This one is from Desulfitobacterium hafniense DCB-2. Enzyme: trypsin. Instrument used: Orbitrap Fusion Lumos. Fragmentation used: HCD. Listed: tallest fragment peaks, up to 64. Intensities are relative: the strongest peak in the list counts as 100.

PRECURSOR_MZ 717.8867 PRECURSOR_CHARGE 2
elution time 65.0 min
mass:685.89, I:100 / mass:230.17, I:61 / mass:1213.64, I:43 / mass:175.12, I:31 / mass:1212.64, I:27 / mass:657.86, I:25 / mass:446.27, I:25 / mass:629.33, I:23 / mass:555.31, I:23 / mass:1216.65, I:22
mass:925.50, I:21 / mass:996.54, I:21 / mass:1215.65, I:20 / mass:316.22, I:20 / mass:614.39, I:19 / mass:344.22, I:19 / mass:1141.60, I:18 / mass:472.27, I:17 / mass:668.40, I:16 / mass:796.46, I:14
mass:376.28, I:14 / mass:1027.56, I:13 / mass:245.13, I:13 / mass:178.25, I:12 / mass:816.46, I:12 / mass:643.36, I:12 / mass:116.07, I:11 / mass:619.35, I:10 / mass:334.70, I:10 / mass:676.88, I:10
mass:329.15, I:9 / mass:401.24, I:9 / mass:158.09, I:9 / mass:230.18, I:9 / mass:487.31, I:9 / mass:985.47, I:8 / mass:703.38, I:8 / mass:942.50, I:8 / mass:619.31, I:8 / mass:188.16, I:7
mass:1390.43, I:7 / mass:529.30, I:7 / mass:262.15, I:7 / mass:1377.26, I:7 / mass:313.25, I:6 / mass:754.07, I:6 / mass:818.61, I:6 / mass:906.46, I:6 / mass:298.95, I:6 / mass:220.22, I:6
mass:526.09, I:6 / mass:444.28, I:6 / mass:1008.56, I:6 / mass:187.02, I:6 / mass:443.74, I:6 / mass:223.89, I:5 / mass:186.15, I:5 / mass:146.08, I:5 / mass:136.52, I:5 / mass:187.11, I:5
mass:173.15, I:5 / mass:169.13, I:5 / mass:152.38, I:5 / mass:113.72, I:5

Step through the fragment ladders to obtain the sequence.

A neutral mass of 1433.759 Da follows from the precursor at m/z 717.8867 with charge 2+.

y ions, from the C-terminus, starting at water plus a proton (19.018):
y1 175.12: +156.10 = R
y2 262.15: +87.03 = S
y4 446.27: +184.12 = maybe A + L/I; order not shown
y6 703.38: +257.11 = maybe A + W, or E + Q; order not shown
y7 816.46: +113.08 = L/I
Interval from the last y ion to the full peptide (MH+): 618.31 = an unread stretch

b series, read from the N-terminus, starting from a proton (1.007):
b1 344.22: +343.21 = N with the terminal +229.16
b2 401.24: +57.02 = G
b3 472.27: +71.03 = A
b4 619.31: +147.04 = M(+15.99)

Together the steps give (tmt)-NGAM(ox)L<gap 257.11><gap 184.12>SR, with each open stretch written as its mass. L = Leu or Ile.

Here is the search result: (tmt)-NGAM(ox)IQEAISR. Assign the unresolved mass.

257.11 Da is QE, whose residues add up to 257.101.
184.12 Da is AI, whose residues add up to 184.121.
The peptide's calculated mass is 1433.750 Da.

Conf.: 99%
What each peak is: 685.89 (p-CH4SO++) | 230.17 (cleaved tag) | 175.12 (y1) | 446.27 (y4) | 555.31 (b4-CH4SO) | 925.50 (b7-CH4SO) | 996.54 (b8-CH4SO) | 316.22 (a1) | 344.22 (b1) | 472.27 (b3) | 668.40 (b5-CH4SO) | 796.46 (b6-CH4SO) | 1027.56 (y10-CH4SO) | 245.13 (y2-NH3) | 816.46 (y7) | 329.15 (QEA internal) | 401.24 (b2) | 158.09 (y1-NH3) | 703.38 (y6) | 619.31 (b4) | 262.15 (y2) | 444.28 (a3)